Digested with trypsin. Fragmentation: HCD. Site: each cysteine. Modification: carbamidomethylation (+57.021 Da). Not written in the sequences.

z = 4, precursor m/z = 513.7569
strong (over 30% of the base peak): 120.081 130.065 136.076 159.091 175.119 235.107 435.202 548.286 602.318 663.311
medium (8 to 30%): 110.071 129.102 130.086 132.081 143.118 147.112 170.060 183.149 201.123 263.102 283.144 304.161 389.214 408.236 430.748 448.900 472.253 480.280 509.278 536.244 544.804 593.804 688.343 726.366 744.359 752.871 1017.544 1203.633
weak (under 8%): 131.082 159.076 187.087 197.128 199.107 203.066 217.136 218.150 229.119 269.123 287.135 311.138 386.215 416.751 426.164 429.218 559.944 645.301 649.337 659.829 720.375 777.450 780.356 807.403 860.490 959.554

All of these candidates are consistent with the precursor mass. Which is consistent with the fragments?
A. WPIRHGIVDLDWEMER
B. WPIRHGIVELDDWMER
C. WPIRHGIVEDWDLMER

Answer: C, WPIRHGIVEDWDLMER. Counting the matched b and y ions gives 7 for A, 9 for B and 13 for C.

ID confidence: 99%
Ions assigned: [(110.07, "H immonium"), (159.09, "W immonium"), (175.12, "y1"), (201.12, "internal VE-CO"), (229.12, "internal VE"), (287.14, "y2-NH3"), (304.16, "y2"), (430.75, "b7^2+"), (435.20, "y3"), (480.28, "b8^2+"), (544.80, "b9^2+"), (548.29, "y4"), (593.80, "b10-NH3^2+"), (602.32, "b10^2+"), (645.30, "y5-H2O"), (663.31, "y5"), (744.36, "b12-NH3^2+"), (752.87, "b12^2+"), (860.49, "b7"), (959.55, "b8"), (1203.63, "b10")]